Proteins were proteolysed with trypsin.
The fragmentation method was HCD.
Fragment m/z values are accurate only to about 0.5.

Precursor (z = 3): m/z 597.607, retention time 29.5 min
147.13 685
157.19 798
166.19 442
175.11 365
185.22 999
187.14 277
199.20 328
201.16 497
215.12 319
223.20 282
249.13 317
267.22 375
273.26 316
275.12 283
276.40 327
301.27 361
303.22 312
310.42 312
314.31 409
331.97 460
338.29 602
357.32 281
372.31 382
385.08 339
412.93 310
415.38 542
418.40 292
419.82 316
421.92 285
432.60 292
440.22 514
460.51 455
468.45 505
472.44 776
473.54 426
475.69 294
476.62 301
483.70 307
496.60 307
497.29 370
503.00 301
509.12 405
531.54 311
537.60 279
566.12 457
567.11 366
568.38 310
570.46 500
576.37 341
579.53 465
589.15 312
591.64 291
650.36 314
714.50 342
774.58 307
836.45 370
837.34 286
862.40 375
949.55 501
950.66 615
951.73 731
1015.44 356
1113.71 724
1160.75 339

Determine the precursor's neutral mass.
Neutral mass: 1789.799 Da; formula: (m/z − 1.00728) × 3.

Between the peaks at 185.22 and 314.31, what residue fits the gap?
The residue matching the gap of 129.09 is glutamate (E), residue mass 129.04.

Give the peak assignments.
y1 +K at 147.13 | y2 +K at 275.12 | y5 +M(ox)EY at 714.50 | y6^2+ +Q at 421.92 | b2 +IA at 185.22 | b3 +E at 314.31 | b8 at 949.55 | b8^2+ at 475.69 | a2 at 157.19 | precursor-18^3+ at 591.64

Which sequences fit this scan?
1) IAEHYYGDQM(ox)EYKK - 99%

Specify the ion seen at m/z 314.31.
Assignment for m/z 314.31: b3, i.e. the first 3 residues (IAE), charge 1+.